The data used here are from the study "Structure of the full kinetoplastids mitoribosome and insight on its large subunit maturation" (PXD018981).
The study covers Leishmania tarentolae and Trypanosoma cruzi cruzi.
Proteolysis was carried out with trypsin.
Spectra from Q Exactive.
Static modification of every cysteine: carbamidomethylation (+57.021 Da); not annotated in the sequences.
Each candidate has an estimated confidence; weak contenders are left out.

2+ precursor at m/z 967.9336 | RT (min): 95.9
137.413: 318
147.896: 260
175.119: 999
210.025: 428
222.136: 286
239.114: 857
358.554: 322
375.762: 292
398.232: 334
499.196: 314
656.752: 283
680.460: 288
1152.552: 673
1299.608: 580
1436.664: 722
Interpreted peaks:
175.119,y1+
239.114,b2+
1436.664,y11+
1152.552,y9+
1299.608,y10+
499.196,b4+
Hits:
* HTMEHFAYNWVQTDR (highly likely, 90%)
Mods: none; Theoretical neutral mass: 1933.8530 Da; Precursor error: -0.2 ppm; Explained intensity: 60%; Cleavages seen: 5 of 14; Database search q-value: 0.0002